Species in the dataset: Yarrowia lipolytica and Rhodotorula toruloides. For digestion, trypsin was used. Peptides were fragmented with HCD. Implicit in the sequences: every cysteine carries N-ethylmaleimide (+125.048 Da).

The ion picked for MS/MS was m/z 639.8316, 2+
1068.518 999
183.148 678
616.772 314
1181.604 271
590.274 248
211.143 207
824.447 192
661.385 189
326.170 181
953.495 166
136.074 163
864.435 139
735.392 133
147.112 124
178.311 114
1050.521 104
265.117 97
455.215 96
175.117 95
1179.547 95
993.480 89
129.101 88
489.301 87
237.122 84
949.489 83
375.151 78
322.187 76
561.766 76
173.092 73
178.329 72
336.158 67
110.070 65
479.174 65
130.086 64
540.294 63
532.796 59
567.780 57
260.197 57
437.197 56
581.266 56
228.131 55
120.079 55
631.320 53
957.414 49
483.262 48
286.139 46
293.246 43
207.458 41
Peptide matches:
- PIDEYATTQLK [near certain, 99%]
Matched intensity: 62%
Observed mass: 1277.649 Da
Cleavage: one end was not made by the enzyme
Peak labels: 129.101 [y1-H2O], 130.086 [y1-NH3], 136.074 [imm Y], 147.112 [y1], 173.092 [int(AT)], 183.148 [a2], 211.143 [b2], 260.197 [y2], 322.187 [y6-H2O^2], 326.170 [b3], 437.197 [b4-H2O], 455.215 [b4], 479.174 [int(DEYA)], 489.301 [y4], 631.320 [precursor-NH3^2], 661.385 [y6], 824.447 [y7], 953.495 [y8], 1050.521 [y9-H2O], 1068.518 [y9], 1181.604 [y10]